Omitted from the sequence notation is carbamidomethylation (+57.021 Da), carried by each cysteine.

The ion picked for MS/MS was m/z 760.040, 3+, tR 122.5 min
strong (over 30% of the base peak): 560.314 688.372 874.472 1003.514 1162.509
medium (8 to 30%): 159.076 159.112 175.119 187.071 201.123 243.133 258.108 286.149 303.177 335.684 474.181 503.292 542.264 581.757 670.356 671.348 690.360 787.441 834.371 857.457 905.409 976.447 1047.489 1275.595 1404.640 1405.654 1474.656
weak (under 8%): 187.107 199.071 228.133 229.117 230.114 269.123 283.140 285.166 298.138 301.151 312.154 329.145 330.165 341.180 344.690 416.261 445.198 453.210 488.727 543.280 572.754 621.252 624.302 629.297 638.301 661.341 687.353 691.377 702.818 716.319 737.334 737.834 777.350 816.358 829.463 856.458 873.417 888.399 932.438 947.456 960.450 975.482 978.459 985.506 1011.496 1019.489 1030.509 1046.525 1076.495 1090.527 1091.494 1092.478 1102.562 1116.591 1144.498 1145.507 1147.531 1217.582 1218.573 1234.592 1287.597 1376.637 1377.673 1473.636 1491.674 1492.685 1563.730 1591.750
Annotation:
159.076 a2
159.112 int(SV-CO)
175.119 y1
187.071 b2
187.107 int(SV)
201.123 int(SI)
228.133 int(VQ)
229.117 int(DL)
230.114 a3
243.133 int(LE)
258.108 b3
285.166 y2-H2O
286.149 y2-NH3
301.151 a4
303.177 y2
312.154 int(LES-H2O)
329.145 b4
330.165 int(LES)
335.684 y6-H2O(2+)
344.690 y6(2+)
416.261 y3
474.181 int(PSSSD)
503.292 y4
542.264 b6
560.314 y5
572.754 b12-H2O(2+)
581.757 b12(2+)
629.297 b13-H2O(2+)
638.301 b13(2+)
670.356 y6-H2O
671.348 y6-NH3
688.372 y6
702.818 b14(2+)
737.334 b15-H2O(2+)
787.441 y7
856.458 y8-H2O
873.417 b9
874.472 y8
960.450 b10
975.482 y18(2+)
985.506 y9-H2O
1003.514 y9
1019.489 a11
1046.525 y20(2+)
1047.489 b11
1116.591 y10
1144.498 b12-H2O
1145.507 b12-H2O iso1
1162.509 b12
1275.595 b13
1376.637 a14
1404.640 b14
1405.654 b14 iso1
1491.674 b15
Putative IDs:
#1 ADAAGRFPSSSDLESVQGSIQR | 99%
Modifications: none; Explained intensity: 80%; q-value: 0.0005; Peptide ends: one end was not made by the enzyme; Order taken from the database: A1-D2, G5-R6, F7-S9

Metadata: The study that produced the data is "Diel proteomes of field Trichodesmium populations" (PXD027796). Hand-picked colonies rinsed in filtered seawater, collected on 0.2 µm filters and flash frozen; SDS protein extraction, tube-gel trypsin digestion; 4 h C18 nanoLC gradient on a Q Exactive HF, MS1 m/z 380-1280, data-dependent acquisition. The sample: organism: Trichodesmium; material: colonies of mixed morphology; setting: open ocean surface, subtropical Atlantic; extract: SDS protein extract, tryptic digest. Protease used: trypsin. Instrument: Q Exactive HF.